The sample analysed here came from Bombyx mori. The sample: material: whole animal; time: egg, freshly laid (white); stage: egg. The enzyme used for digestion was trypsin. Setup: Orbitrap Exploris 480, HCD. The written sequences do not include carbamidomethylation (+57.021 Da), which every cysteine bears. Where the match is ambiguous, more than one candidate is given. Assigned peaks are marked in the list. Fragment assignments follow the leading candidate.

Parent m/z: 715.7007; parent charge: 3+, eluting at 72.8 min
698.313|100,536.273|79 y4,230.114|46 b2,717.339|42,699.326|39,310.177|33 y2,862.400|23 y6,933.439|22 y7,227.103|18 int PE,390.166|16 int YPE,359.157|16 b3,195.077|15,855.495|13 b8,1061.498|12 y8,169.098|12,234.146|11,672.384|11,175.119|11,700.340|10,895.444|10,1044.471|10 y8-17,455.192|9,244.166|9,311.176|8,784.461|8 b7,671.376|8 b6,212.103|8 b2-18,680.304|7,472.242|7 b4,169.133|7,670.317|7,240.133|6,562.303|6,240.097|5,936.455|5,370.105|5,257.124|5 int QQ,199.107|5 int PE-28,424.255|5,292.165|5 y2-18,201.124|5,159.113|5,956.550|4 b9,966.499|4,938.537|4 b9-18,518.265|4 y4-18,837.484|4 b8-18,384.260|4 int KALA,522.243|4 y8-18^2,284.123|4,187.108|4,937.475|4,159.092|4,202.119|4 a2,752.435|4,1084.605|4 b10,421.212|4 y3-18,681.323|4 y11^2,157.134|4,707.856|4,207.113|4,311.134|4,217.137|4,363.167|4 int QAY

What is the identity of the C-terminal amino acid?
It is lysine (K).

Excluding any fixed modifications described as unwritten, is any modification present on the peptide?
No, none.

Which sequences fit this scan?
TQELKALATQQAYYPEYK
Confidence: confident
Other possibilities: none